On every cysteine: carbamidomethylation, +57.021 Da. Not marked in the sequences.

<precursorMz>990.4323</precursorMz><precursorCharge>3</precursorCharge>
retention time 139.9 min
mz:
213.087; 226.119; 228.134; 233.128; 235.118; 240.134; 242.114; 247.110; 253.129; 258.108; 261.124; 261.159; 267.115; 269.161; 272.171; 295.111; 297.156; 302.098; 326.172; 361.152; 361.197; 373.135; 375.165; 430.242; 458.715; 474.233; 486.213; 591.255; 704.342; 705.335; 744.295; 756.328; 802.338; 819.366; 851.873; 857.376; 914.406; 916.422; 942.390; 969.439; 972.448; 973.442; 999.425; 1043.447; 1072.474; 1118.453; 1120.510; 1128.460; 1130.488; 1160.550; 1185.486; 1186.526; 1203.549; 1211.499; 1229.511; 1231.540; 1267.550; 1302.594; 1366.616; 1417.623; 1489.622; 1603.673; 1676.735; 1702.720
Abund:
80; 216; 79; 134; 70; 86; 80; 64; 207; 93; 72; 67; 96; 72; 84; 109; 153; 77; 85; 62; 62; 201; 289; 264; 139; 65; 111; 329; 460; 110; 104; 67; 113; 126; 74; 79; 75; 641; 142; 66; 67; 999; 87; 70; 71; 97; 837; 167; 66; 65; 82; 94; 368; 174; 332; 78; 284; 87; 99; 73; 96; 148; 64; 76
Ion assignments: no ion series assigned
Leading candidate: unidentified

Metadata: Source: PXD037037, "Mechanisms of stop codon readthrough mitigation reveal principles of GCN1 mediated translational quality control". Species in the dataset: Caenorhabditis elegans and Homo sapiens. The peptides come from proteins digested with trypsin. Fragment spectra were generated by HCD and measured on Q Exactive HF.